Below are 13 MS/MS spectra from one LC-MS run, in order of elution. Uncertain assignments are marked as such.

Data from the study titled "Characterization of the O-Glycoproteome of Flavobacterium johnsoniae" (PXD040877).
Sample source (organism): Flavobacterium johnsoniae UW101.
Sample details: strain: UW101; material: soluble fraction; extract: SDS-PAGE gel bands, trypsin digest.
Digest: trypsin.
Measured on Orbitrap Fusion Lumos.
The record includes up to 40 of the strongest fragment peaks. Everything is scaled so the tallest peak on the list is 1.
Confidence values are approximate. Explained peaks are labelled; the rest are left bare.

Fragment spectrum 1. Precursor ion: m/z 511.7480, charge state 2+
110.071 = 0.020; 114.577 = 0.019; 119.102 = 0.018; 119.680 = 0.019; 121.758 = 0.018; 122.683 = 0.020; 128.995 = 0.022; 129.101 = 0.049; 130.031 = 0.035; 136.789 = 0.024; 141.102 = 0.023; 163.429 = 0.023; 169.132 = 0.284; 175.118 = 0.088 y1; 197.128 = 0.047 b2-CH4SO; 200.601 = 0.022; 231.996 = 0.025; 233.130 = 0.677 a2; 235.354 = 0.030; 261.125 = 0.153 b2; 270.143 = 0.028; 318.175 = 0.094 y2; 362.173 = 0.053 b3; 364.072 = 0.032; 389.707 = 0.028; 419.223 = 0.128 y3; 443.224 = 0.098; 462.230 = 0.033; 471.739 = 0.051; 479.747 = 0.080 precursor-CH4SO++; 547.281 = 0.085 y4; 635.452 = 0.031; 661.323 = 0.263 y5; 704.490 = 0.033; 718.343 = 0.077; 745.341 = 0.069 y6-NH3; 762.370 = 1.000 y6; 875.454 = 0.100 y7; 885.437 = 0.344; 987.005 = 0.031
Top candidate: M[+15.9949]ITNQTE[+14.0157]R - fairly high, 90%
Chemical formula: C40H71N13O16S; Share of listed intensity explained: 66%; Source protein: DNA-directed RNA polymerase subunit beta (rpoB, A5FIJ3)

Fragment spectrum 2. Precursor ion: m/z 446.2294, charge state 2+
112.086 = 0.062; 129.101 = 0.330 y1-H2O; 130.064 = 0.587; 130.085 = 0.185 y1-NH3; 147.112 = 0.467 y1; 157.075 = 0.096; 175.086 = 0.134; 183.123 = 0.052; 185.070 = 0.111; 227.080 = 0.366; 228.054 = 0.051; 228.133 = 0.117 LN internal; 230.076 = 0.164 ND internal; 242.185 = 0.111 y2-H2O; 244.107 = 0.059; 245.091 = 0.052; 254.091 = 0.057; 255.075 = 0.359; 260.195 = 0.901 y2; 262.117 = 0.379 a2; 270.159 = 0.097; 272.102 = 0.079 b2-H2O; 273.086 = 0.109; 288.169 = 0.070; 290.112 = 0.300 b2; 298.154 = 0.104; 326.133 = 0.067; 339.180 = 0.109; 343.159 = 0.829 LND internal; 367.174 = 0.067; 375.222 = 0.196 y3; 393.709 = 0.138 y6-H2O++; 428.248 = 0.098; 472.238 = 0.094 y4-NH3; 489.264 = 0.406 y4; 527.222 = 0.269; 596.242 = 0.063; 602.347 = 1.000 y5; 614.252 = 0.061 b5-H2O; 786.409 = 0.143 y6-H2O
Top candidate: SW[+15.9949]LNDLK - medium, 75% or other - very low, 25%

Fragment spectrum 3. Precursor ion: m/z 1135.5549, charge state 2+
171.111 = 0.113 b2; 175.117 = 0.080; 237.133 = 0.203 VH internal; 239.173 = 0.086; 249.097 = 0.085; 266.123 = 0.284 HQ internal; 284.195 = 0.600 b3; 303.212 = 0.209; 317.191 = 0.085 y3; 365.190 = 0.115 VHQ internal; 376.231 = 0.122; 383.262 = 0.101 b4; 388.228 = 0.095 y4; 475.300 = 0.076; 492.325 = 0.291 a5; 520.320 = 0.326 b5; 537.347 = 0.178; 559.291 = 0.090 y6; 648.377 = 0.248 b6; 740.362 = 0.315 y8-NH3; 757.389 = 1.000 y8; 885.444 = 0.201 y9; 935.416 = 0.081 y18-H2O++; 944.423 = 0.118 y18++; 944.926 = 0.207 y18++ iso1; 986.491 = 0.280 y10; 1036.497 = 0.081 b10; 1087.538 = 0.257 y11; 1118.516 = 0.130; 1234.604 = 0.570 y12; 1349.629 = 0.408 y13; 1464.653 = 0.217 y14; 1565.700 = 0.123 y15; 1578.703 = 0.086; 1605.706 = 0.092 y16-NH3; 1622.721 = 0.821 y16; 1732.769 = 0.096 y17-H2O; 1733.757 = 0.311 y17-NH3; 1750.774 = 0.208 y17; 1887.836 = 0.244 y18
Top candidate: GLIVHQGTDDFTTQPTGNAGGR[+28.0313] - low, 50% or other - low, 50%

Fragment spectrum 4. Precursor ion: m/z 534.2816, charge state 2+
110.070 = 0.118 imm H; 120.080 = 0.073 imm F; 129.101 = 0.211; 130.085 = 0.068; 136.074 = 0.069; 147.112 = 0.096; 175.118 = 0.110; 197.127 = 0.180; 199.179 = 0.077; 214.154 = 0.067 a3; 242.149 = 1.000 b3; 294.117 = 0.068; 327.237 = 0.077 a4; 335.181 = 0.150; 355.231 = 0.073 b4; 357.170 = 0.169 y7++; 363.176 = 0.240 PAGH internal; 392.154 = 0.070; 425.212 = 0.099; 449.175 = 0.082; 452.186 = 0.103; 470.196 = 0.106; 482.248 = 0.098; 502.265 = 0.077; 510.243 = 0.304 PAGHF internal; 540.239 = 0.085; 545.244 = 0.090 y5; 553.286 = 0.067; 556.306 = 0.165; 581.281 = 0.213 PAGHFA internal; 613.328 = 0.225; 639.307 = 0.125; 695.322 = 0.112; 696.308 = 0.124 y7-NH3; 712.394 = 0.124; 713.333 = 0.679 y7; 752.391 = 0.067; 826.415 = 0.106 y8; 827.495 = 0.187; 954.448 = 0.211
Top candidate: GAILPAGHFAN - medium, 70% or other - very low, 30%

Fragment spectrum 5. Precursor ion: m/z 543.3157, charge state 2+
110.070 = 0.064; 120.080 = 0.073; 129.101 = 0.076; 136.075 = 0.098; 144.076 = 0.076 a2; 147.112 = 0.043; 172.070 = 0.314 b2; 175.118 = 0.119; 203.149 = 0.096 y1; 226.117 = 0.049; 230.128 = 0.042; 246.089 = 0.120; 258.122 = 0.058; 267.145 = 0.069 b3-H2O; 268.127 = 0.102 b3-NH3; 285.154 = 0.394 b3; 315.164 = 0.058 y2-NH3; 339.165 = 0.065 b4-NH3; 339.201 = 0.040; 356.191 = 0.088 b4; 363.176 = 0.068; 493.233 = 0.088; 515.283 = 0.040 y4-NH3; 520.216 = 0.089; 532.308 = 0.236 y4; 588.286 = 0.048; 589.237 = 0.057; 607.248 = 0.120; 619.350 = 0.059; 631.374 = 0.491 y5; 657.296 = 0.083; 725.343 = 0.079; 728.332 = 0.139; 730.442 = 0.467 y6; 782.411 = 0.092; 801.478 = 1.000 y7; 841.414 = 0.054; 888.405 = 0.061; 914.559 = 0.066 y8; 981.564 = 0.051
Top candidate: NGLAVVSIER[+28.0313] - fairly high, 85% or other - very low, 15%
Chemical formula: C47H84N14O15; Share of listed intensity explained: 66%; Source protein: C4-type zinc ribbon domain-containing protein (Fjoh_0234, A5FNF0)

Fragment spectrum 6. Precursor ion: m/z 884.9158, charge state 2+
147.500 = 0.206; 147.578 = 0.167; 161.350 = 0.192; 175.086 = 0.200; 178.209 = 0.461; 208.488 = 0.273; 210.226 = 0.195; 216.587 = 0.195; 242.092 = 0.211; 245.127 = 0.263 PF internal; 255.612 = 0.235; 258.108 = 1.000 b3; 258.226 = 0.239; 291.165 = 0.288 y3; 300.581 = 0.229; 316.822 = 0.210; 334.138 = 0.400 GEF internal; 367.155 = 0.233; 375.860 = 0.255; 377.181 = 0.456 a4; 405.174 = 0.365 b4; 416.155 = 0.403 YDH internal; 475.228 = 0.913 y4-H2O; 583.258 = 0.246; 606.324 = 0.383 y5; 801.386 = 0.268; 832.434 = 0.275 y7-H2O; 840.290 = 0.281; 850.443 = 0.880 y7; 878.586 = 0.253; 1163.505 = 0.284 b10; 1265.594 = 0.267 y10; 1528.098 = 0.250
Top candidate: AGEFVYDHPFLW[+15.9949]GSK - low, 40% or other - low, 60%

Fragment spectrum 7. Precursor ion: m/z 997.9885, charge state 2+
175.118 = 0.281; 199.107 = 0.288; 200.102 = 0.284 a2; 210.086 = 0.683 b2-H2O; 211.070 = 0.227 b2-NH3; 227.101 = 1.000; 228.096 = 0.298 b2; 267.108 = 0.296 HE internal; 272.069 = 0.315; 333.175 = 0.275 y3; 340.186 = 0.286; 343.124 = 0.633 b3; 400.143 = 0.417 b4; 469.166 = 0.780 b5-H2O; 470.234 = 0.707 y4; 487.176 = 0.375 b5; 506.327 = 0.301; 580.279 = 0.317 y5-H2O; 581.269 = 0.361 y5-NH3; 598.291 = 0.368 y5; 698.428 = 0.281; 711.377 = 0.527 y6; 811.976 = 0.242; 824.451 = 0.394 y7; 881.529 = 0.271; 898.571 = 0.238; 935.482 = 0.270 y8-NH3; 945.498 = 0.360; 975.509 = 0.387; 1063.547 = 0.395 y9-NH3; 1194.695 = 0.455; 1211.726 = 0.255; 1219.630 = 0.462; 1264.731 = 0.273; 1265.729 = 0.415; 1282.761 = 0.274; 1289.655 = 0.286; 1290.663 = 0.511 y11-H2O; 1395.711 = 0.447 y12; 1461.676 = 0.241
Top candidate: [+42.0106]-NADGSISEVQQLIQHEGK - fairly high, 90%
Chemical formula: C83H135N25O32; Share of listed intensity explained: 55%; Source protein: 6-phosphogluconolactonase (Fjoh_2451, A5FH49)

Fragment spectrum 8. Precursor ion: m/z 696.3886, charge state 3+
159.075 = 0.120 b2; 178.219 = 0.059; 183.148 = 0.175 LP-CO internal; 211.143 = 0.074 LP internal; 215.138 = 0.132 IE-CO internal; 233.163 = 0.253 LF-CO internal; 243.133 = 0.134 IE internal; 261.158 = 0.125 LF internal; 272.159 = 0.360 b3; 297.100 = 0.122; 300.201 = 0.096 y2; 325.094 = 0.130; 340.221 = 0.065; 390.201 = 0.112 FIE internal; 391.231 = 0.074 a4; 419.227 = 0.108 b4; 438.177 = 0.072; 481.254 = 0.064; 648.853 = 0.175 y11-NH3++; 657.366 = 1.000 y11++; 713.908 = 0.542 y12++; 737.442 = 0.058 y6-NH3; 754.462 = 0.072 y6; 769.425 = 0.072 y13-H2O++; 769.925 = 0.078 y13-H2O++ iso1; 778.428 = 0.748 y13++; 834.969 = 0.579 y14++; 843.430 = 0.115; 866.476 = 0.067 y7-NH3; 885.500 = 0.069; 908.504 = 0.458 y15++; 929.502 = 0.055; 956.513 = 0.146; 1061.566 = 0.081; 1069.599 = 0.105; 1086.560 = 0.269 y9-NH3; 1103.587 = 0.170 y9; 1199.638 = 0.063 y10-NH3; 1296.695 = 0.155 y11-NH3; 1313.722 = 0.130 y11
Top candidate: TGLFIELPIGYEAQVRPR[+28.0313] - low, 50% or TGLFIELPIGYEAQVR[+28.0313]PR - very low, 25% or other - very low, 25%
Positional isomers that this scan does not fully resolve.

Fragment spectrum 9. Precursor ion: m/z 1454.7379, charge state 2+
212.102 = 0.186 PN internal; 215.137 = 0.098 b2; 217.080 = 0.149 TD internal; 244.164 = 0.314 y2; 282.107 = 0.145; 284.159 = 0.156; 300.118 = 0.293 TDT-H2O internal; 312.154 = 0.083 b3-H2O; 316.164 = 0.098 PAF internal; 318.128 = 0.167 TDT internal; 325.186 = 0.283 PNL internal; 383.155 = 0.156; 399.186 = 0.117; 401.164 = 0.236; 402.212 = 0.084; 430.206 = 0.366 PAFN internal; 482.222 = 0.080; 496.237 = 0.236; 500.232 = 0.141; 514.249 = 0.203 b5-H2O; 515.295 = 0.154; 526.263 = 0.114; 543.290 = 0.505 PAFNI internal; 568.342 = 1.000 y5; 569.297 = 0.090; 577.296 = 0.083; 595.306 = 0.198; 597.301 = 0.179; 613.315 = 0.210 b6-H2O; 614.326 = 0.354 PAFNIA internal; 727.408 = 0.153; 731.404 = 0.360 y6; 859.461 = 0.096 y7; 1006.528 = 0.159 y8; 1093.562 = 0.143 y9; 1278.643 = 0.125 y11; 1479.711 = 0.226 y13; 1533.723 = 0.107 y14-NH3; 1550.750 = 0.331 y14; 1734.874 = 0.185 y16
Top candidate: LTDTTVPAFNIAIASNNASFQYPNLPK selected as M+1 - fairly high, 90%
Chemical formula: C132H203N33O41; Share of listed intensity explained: 72%; Source protein: AsmA family protein (Fjoh_1716, A5FJ68)

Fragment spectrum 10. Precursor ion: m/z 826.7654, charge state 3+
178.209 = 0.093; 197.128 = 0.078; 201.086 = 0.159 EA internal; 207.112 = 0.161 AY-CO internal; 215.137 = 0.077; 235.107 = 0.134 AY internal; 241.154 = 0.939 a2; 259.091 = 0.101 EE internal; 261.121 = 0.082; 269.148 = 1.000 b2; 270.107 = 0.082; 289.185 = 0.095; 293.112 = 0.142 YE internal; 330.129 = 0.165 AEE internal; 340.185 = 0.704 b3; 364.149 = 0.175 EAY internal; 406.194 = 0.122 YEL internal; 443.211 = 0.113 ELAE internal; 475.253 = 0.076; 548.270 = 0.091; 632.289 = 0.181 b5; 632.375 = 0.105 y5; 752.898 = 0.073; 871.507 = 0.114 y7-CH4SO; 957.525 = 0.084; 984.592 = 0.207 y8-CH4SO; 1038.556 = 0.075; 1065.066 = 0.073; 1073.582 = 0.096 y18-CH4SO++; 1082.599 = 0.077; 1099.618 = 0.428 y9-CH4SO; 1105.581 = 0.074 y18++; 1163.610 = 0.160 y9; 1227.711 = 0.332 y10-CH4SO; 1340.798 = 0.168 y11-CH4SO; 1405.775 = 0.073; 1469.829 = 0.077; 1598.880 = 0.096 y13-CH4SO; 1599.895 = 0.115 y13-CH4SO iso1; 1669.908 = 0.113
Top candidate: [+26.0157]-IEAYELAEELKDIM[+15.9949]RPLFQK - low, 40% or other - low, 60%

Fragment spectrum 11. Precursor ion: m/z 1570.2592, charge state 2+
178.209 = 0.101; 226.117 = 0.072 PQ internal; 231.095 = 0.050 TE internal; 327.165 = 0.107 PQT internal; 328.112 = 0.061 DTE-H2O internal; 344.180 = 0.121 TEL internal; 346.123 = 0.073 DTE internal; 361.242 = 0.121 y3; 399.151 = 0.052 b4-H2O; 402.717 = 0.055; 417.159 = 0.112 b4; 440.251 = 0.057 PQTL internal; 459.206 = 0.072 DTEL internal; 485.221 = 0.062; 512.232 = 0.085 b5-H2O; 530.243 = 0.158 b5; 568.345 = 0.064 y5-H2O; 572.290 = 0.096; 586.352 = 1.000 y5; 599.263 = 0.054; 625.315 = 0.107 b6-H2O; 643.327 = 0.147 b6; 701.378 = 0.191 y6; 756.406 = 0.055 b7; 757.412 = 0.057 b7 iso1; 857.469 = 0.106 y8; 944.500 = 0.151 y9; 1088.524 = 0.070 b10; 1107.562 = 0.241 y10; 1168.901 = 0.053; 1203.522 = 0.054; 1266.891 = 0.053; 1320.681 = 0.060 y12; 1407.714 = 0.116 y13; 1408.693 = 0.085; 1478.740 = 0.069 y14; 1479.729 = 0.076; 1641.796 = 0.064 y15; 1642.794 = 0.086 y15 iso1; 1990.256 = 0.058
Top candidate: ADTELLLSNMYVFYASNVYSGVDPQTLK selected as M+1 - high, 98%
Chemical formula: C142H216N32O46S; Share of listed intensity explained: 83%; Source protein: L,D-TPase catalytic domain-containing protein (Fjoh_1328, A5FKB7)

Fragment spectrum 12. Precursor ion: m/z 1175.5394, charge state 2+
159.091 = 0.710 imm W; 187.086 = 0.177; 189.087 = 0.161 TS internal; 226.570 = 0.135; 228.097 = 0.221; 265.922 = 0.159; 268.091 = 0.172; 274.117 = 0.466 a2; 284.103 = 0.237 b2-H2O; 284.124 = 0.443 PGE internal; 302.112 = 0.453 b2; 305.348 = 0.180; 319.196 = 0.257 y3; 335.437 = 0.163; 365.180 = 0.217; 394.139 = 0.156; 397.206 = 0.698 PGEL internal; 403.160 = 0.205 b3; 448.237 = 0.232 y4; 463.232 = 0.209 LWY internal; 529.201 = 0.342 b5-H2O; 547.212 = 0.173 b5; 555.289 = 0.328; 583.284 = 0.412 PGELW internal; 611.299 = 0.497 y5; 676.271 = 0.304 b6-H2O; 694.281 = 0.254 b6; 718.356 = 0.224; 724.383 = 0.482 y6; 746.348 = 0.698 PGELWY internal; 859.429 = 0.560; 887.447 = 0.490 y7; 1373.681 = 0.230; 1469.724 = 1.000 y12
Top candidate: DWTSGFWPGELWYLYEATK selected as M+1 - high, 99%
Chemical formula: C115H149N23O31; Share of listed intensity explained: 75%; Source protein: Candidate d-4,5 unsaturated beta-glycuronidase Glycoside hydrolase family 88 (Fjoh_2406, A5FH92)

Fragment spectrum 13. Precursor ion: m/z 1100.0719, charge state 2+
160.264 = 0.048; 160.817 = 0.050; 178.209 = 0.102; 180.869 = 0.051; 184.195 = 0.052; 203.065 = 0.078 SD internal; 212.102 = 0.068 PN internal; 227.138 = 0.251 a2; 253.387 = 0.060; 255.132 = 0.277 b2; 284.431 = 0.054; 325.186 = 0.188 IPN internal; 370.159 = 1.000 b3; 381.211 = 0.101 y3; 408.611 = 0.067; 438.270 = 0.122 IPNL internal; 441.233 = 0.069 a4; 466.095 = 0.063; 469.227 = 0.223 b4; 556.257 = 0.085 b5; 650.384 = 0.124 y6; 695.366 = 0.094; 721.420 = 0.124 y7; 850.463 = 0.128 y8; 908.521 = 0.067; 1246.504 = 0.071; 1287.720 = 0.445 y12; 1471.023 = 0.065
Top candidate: [+26.0157]-DLDVSDQIPNLIEAGIVSFK - low, 40% or other - low, 60%